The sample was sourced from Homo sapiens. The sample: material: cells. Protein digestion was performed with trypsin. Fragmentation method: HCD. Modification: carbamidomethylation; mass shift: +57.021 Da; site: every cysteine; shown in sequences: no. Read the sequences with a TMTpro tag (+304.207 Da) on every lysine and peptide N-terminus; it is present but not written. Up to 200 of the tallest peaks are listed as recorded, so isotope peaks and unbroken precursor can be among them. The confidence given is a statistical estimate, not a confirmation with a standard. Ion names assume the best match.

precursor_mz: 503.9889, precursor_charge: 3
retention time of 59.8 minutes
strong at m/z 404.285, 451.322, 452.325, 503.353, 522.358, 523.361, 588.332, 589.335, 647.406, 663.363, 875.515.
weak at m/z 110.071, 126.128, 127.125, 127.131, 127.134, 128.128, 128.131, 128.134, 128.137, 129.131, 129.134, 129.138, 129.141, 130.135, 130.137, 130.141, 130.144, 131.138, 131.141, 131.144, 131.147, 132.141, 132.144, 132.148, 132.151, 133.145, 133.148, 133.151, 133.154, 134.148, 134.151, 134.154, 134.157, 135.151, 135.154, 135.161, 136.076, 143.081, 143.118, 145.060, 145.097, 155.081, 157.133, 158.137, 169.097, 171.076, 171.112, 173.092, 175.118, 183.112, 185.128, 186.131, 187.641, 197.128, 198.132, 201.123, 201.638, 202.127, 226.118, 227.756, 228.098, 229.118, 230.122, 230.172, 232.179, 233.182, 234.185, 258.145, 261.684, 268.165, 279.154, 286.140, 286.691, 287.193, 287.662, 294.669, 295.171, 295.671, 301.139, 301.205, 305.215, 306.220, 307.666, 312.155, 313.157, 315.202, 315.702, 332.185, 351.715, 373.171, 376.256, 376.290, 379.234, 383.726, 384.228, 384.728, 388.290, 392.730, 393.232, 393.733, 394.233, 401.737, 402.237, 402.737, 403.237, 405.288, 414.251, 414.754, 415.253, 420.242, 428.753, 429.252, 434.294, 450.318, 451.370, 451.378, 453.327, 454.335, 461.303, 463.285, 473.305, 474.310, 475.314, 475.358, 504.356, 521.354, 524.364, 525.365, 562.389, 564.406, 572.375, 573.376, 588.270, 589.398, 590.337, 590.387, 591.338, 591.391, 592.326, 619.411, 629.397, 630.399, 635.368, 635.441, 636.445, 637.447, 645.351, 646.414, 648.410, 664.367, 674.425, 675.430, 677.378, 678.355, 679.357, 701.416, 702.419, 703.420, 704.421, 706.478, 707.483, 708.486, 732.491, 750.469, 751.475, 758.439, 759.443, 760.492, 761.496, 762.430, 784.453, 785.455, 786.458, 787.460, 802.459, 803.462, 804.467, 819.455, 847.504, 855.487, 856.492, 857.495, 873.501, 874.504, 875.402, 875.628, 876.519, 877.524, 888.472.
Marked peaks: 451.322 y(1) +K, 522.358 y(2) +A, 261.684 y(2)^2, 635.441 y(3) +L, 750.469 y(4) +D, 404.285 b(1) +V, 590.387 b(3) +VS, 647.406 b(4) +G, 760.492 b(5) +I, 875.515 b(6) +D, 434.294 y(1)-NH3, 572.375 b(3)-H2O, 629.397 b(4)-H2O, 376.290 a(1), 475.358 a(2), 562.389 a(3), 619.411 a(4), 732.491 a(5), 143.118 int GI-CO, 145.060 int SG, 157.133 int LA-CO, 171.112 int GI, 185.128 int LA, 201.123 int ID-CO, 229.118 int ID, 258.145 int SGI, 286.140 int GID, 373.171 int SGID, 305.215 cleaved tag, 126.128 reporter, 127.125 reporter, 127.131 reporter, 127.134 reporter, 128.128 reporter, 128.131 reporter, 128.134 reporter, 128.137 reporter, 129.131 reporter, 129.134 reporter, 129.138 reporter, 129.141 reporter, 130.135 reporter, 130.137 reporter, 130.141 reporter, 130.144 reporter, 131.138 reporter, 131.141 reporter, 131.144 reporter, 131.147 reporter, 132.141 reporter, 132.144 reporter, 132.148 reporter, 132.151 reporter, 133.145 reporter, 133.148 reporter, 133.151 reporter, 133.154 reporter, 134.148 reporter, 134.151 reporter, 134.154 reporter, 134.157 reporter, 135.151 reporter, 135.154 reporter, 135.161 reporter, 158.137 int LA-CO iso1, 186.131 int LA iso1, 202.127 int ID-CO iso1, 230.122 int ID iso1, 306.220 cleaved tag iso1, 405.288 b(1) iso1, 452.325 y(1) iso1, 453.327 y(1) iso2, 454.335 y(1) iso3, 523.361 y(2) iso1, 524.364 y(2) iso2, 525.365 y(2) iso3, 573.376 b(3)-H2O iso1, 591.391 b(3) iso1, 630.399 b(4)-H2O iso1, 636.445 y(3) iso1, 637.447 y(3) iso2, 648.410 b(4) iso1, 751.475 y(4) iso1, 761.496 b(5) iso1, 876.519 b(6) iso1, 877.524 b(6) iso2
Peptide: VVSGIDLAK
Confidence in the match: confident, 99%
Mods: only the fixed ones
Theoretical neutral mass: 1508.9423 Da
Precursor error: +1.7 ppm
Matched intensity: 65%
Protein: E3 ubiquitin-protein ligase NEDD4-like (NEDD4L, Q96PU5)
Residues: 26-34
Protein's organism: Homo sapiens
Measured neutral mass: 1508.945 Da